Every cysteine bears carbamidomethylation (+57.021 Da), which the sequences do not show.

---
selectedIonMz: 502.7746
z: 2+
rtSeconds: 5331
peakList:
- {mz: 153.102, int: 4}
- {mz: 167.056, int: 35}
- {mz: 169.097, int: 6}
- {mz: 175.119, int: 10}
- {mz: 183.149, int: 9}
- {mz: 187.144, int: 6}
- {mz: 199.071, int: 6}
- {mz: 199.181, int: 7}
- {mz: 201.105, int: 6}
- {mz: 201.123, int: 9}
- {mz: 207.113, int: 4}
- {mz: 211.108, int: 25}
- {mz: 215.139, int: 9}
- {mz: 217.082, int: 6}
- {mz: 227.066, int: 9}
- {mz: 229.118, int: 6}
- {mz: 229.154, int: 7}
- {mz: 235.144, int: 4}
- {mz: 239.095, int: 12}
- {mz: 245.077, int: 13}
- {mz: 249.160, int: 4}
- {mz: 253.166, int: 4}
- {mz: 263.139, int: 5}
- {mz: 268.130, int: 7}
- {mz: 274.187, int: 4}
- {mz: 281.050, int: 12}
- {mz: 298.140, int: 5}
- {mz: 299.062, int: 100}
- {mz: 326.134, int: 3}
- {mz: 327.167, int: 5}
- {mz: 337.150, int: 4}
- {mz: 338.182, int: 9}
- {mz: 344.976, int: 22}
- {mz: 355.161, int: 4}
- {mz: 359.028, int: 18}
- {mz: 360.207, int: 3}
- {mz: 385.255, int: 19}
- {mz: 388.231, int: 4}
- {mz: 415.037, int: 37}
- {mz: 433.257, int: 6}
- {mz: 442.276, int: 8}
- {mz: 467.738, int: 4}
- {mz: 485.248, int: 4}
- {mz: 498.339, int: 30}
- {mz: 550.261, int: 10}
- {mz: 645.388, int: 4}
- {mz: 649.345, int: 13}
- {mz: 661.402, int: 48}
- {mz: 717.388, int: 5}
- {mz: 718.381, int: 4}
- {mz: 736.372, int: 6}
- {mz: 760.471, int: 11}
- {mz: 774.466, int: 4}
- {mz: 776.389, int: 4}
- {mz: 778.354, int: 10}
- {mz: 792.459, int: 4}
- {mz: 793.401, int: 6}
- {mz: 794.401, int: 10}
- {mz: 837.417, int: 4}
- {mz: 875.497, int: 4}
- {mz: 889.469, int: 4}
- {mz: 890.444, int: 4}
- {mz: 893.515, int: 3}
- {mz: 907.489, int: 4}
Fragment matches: 229.154: y2 +PI, 385.255: y3 +R, 498.339: y4 +I, 661.402: y5 +Y, 760.471: y6 +V, 875.497: y7 +D, 245.077: b2 +ED, 776.389: b6, 227.066: b2-H2O, 326.134: b3-H2O, 217.082: a2, 433.257: internal-YIR
Candidate: EDVYIRPI - 99%
PTMs: none
Molecular formula: C46H73N11O14
Theoretical neutral mass: 1003.5338 Da
Explained intensity: 24%
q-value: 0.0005
Taxon: Aquifex aeolicus
Observed mass: 1003.535 Da
Peptide ends: one end was not made by the enzyme

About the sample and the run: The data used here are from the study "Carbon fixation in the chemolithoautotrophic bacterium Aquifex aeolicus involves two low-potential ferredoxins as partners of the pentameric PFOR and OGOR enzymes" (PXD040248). Organism: Aquifex aeolicus. Sample conditions: strain: VF5; material: cells; medium: SME mineral medium with thiosulfate under H2/CO2; time: late exponential phase; extract: total protein extract (5% SDS), S-Trap digestion. Proteins were proteolysed with trypsin. The measurements used Q Exactive as the mass spectrometer and HCD for fragmentation.